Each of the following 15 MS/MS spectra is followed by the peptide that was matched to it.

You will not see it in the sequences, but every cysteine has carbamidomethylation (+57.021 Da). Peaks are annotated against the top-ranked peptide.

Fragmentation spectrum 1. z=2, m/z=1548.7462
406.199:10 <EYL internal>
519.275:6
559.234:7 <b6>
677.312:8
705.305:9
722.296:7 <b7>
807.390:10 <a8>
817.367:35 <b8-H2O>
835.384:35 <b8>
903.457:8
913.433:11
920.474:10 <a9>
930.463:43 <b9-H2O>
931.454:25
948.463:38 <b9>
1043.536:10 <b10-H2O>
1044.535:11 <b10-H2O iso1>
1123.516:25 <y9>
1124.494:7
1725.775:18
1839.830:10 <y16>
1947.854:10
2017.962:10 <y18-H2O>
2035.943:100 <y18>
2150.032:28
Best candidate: GTDGVEYLLIPVDNGTLTDFLEKEEEEA [90%]

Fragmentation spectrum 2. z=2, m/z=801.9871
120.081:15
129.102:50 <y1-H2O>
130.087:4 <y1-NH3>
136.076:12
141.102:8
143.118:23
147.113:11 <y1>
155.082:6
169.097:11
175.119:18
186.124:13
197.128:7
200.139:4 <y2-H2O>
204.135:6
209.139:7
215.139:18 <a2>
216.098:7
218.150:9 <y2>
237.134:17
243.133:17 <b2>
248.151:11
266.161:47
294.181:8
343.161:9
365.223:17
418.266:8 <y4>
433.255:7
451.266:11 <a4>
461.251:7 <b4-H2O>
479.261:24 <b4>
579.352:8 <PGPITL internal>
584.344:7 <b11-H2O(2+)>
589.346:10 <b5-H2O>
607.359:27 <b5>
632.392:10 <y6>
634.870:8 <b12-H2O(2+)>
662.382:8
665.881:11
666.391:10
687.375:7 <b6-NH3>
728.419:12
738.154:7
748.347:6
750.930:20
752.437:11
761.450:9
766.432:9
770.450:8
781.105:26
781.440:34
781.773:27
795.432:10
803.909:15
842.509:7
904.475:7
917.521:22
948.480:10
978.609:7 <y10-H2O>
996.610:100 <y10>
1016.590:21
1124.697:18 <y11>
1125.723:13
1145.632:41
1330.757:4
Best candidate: EIVHKPGPITLTVAK [99%]

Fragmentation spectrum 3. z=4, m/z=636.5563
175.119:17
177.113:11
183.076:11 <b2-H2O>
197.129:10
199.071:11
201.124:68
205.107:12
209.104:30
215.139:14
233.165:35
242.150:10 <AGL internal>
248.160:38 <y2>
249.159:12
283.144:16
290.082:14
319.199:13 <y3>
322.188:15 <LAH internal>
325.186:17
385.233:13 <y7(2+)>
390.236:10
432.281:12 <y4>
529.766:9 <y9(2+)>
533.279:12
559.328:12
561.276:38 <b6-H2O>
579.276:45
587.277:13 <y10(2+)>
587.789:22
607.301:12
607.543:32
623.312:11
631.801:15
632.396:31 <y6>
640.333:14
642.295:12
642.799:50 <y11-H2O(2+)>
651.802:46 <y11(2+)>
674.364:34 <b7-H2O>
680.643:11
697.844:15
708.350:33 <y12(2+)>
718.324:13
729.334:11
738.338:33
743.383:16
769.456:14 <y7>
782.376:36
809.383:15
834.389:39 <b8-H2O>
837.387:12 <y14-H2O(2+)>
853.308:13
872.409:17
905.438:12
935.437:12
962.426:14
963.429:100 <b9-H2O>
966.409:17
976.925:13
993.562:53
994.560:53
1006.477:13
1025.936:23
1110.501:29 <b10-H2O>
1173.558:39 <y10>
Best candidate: EAGLAHLCEFIEDCEHTVLATK [90%]

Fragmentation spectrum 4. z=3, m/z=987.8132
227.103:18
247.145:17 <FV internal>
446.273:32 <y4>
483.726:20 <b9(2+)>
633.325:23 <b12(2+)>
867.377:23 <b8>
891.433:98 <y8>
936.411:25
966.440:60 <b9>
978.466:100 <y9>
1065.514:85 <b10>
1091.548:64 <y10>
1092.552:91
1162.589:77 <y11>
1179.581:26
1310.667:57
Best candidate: GHSHFVSDVVISSDGQFALSGSWDGTLR [90%]

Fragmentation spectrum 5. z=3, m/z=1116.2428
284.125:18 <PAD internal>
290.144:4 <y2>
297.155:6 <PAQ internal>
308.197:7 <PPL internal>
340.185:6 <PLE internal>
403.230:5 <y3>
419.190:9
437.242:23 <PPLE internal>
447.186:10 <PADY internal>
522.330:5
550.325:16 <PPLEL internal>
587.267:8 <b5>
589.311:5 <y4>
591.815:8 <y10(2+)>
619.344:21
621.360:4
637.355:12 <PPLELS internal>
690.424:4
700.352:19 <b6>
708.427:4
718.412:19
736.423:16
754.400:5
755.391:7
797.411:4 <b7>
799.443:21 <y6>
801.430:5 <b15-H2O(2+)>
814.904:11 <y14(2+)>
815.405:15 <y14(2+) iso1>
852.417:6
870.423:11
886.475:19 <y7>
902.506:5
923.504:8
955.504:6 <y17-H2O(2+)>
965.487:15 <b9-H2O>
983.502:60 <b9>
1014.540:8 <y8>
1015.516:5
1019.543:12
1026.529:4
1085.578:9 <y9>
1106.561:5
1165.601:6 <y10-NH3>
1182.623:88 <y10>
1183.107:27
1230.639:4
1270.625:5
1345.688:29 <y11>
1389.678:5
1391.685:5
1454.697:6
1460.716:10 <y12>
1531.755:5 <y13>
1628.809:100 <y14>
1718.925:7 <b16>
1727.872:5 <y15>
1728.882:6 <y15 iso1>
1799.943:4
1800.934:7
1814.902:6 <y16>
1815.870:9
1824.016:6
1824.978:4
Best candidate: LDDKDLPSVPPLELSVPADYPAQSPLWIDR [99%]

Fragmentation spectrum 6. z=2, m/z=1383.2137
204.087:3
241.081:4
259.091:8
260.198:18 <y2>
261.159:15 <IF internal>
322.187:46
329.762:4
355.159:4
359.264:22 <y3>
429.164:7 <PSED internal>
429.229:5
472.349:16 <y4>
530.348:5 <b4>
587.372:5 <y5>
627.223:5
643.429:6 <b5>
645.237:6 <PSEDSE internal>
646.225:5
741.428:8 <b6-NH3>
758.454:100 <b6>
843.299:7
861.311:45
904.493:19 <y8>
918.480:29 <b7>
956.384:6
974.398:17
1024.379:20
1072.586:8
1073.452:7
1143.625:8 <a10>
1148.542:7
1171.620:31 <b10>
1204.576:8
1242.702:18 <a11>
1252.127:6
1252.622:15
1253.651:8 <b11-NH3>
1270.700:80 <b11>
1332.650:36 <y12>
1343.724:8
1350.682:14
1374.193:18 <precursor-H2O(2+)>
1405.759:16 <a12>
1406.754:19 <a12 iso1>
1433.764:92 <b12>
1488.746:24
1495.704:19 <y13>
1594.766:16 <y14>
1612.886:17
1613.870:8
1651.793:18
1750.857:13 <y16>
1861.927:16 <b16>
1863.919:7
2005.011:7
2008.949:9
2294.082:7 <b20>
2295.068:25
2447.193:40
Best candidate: RIFLIDCPGVVYPSEDSETDIVLK [99%]

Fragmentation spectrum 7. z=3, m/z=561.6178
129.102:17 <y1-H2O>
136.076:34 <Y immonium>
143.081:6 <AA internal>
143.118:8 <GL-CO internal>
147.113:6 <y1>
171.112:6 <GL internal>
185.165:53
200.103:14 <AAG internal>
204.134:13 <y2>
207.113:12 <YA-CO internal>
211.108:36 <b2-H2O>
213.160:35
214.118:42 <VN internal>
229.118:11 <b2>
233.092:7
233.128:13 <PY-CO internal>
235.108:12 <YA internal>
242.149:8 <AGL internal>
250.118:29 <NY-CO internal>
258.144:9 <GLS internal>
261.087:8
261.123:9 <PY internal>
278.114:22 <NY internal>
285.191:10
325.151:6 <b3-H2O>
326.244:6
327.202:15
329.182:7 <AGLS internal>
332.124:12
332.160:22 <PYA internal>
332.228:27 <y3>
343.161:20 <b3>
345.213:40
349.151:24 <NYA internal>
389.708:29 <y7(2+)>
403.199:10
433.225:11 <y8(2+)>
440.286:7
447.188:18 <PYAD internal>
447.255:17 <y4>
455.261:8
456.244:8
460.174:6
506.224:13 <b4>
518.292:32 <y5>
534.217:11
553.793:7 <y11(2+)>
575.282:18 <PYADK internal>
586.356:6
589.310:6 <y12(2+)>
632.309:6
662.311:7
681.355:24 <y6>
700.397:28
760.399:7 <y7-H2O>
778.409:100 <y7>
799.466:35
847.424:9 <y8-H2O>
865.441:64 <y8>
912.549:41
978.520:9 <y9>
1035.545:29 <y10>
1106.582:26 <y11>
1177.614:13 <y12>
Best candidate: [Acetyl]-SVNYAAGLSPYADKGK [99%]

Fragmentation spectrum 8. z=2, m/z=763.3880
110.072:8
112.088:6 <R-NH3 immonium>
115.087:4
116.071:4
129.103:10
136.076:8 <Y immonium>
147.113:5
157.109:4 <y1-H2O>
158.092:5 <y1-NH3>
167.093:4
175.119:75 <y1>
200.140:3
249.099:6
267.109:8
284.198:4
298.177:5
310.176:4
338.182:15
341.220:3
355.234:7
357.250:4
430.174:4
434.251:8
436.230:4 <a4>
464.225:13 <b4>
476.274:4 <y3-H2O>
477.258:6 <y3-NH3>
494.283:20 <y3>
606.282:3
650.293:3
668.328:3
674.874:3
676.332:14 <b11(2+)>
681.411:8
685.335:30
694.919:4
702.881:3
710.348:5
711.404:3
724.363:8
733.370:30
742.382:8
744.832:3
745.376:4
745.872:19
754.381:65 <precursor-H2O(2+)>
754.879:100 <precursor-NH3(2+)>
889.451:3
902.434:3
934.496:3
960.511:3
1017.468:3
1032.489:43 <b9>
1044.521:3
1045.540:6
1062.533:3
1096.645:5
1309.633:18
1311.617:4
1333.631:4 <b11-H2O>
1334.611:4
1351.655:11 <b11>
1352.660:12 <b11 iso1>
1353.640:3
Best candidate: YGSRPVWADYRR [90%]

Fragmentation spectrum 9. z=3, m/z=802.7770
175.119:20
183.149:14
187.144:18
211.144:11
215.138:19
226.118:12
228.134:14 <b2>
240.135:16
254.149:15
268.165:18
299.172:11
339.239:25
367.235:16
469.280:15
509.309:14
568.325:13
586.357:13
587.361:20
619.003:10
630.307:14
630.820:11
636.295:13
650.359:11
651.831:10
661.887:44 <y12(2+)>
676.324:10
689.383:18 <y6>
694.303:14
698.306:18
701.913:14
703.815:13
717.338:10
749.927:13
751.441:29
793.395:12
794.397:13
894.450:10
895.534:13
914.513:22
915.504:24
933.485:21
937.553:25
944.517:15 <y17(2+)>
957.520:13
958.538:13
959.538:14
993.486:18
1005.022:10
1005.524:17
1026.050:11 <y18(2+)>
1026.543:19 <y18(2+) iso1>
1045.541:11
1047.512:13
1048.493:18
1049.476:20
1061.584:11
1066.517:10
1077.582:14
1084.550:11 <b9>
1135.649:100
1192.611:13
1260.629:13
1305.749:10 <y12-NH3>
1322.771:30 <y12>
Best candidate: LNKYNLNSHPPLNVLEQATIK [90%]

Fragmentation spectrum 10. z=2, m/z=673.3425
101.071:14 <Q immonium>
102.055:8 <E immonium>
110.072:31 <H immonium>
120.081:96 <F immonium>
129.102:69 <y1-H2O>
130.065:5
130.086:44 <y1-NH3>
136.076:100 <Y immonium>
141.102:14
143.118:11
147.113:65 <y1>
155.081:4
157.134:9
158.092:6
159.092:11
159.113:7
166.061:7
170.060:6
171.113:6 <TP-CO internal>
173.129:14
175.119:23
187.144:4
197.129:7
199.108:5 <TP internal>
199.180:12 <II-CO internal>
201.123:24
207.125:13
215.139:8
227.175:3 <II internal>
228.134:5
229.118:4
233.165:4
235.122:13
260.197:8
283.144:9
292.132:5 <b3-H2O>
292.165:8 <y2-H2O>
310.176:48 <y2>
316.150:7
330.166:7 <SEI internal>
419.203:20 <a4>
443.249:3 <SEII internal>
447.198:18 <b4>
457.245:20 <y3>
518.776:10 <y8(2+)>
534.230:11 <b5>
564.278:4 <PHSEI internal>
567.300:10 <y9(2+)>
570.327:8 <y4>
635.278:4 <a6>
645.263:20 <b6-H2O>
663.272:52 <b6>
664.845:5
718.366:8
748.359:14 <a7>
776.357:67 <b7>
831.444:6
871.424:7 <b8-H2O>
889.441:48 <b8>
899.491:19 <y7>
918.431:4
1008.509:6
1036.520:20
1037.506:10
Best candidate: [Gln->pyro-Glu]-QTPHSEIIFYK [99%]

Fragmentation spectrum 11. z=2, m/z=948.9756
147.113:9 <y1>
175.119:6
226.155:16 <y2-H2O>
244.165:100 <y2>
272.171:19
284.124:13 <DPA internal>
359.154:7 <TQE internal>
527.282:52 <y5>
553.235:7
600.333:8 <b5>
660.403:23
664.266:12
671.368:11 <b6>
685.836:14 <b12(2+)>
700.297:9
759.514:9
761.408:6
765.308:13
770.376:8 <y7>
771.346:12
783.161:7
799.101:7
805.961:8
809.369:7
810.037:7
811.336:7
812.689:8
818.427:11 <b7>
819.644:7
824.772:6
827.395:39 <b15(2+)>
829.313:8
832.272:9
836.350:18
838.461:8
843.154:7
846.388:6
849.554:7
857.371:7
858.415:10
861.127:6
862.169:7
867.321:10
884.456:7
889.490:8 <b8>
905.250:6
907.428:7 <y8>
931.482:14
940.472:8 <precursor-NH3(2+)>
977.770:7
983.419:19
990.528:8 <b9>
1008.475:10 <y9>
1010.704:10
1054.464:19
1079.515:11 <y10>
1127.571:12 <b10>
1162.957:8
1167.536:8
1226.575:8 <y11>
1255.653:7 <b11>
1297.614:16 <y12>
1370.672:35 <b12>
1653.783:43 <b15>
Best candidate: KTQELAFATHQDPADPK [99%]

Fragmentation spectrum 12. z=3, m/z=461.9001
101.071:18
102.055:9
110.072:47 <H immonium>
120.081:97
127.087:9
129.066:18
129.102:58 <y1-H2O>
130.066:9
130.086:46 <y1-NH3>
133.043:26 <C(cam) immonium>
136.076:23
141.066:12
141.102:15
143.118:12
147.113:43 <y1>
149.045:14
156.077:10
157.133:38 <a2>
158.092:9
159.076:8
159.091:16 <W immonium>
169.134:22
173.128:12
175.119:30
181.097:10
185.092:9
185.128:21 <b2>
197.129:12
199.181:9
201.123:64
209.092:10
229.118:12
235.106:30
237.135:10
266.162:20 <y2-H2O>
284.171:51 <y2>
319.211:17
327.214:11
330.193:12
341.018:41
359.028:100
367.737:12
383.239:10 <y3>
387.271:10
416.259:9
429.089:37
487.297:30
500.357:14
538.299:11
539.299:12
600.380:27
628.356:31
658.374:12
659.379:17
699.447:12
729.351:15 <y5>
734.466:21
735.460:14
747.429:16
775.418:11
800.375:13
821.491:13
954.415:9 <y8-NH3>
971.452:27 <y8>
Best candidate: IADLGNACWVHK [99%]

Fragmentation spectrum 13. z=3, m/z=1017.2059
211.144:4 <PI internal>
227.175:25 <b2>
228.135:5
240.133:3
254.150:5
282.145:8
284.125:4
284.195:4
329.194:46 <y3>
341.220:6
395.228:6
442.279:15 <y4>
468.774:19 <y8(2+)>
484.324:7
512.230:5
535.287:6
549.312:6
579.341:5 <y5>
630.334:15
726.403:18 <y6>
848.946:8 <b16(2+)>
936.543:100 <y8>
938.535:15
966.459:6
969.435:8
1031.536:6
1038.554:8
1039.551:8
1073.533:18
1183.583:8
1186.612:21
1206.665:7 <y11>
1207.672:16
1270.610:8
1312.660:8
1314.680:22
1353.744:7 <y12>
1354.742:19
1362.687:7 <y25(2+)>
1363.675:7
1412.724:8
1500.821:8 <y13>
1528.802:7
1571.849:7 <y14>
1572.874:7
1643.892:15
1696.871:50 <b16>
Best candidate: LIVTSATMDAEKFAAFFGNVPIFHIPGR [90%]

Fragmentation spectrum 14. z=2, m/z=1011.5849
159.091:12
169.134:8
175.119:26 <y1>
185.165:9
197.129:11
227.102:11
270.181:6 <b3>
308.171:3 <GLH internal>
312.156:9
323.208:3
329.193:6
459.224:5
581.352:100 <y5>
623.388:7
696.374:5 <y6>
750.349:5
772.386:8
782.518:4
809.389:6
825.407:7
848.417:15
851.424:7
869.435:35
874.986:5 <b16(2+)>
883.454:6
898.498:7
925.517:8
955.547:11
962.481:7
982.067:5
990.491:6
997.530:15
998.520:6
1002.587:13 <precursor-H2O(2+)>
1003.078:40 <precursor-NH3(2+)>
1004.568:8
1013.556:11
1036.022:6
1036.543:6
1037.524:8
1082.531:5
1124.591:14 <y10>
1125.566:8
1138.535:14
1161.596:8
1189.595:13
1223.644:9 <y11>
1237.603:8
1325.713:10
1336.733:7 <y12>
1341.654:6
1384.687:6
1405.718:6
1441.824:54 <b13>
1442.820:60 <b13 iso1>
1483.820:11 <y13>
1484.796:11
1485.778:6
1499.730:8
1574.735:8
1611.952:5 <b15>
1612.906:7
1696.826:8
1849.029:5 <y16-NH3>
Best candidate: VGLLRFLVSQNVDGLHVR [99%]

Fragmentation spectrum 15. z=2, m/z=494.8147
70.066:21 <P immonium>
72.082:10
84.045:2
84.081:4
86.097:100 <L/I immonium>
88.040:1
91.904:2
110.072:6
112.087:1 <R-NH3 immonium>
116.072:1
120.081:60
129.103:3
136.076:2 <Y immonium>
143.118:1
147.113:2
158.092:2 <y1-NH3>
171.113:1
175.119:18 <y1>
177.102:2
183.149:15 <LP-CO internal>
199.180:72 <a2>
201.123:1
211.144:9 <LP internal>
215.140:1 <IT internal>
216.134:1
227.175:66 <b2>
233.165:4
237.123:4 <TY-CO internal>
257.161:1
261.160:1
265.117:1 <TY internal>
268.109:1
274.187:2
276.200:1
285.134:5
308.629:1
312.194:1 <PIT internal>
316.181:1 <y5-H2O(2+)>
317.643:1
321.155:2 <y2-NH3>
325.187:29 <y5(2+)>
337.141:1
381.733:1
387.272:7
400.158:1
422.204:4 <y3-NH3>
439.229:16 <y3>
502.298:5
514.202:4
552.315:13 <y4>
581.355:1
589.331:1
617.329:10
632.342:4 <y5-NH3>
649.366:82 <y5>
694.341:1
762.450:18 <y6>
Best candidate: LLLPITYR [99%]

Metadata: The sample derives from Homo sapiens. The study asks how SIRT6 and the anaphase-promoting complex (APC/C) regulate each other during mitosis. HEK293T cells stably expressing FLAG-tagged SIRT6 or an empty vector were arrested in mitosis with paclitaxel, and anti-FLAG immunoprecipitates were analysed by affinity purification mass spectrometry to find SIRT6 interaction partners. Paclitaxel-arrested 293T cells lysed, anti-FLAG immunoprecipitation, SDS-PAGE, in-gel tryptic digestion; nano-LC C18 120 min gradient, Q Exactive HF-X DDA, ion trap CID MS/MS; Sequest HT/Proteome Discoverer and SAINT scoring. Sample details: strain: HEK293T; material: cells; treatment: paclitaxel (mitotic arrest); time: mitosis; medium: DMEM with 10% fetal bovine serum; extract: anti-FLAG immunoprecipitation, in-gel digest. The sample was digested using trypsin. Precursor fragmentation: HCD.